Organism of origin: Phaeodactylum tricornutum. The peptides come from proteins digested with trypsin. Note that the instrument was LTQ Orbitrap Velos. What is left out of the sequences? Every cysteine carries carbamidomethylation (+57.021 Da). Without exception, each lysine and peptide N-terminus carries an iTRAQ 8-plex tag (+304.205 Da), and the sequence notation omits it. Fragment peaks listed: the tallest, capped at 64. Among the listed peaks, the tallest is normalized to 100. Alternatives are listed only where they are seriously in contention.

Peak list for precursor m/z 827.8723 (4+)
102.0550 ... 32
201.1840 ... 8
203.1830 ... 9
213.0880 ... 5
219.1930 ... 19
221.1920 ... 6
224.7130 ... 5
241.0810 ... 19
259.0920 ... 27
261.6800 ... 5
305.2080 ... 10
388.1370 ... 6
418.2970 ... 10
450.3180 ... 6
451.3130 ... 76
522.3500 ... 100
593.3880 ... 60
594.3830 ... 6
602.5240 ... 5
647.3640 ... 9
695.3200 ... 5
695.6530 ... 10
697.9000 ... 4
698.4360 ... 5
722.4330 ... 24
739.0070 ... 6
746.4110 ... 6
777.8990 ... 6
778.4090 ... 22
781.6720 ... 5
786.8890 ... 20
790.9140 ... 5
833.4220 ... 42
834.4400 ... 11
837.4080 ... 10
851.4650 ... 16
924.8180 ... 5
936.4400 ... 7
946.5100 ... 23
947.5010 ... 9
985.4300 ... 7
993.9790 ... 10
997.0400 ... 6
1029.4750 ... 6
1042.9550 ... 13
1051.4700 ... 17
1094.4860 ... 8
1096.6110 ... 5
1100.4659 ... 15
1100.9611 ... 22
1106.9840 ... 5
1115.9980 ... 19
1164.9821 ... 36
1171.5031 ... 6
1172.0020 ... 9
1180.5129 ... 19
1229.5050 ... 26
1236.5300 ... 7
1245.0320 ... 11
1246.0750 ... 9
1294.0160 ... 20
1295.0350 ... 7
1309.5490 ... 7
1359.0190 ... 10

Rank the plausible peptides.
LNDEGIPDREETS[Phospho]EDDEEEEAAK (good) or LNDEGIPDREET[Phospho]SEDDEEEEAAK (speculative)

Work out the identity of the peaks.
immonium E (102.0550); internal-PD (213.0880); internal-EE-H2O (241.0810); internal-EE (259.0920); y2++ (261.6800); b1+ (418.2970); y1+ (451.3130); y2+ (522.3500); y3+ (593.3880); b3+ (647.3640); y4+ (722.4330); b11-H2O++ (777.8990); b11++ (786.8890); b5+ (833.4220); y5-NH3+ (834.4400); b12++ (837.4080); y5+ (851.4650); b14-H3PO4++ (936.4400); b6+ (946.5100); b14++ (985.4300); b15-H3PO4++ (993.9790); b15++ (1042.9550); b16-H3PO4++ (1051.4700); b16++ (1100.4659); b16++ iso1 (1100.9611); b17-H3PO4++ (1115.9980); b17++ (1164.9821); b18-H3PO4++ (1180.5129); b18++ (1229.5050); b19-H3PO4++ (1245.0320); b19++ (1294.0160); b20-H3PO4++ (1309.5490)

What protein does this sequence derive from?
Uncharacterized protein (PTTT1_LOCUS11819, A0A8J9S1M2), residues 481 to 503.

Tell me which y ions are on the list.
y1, y2, y3, y4 and y5.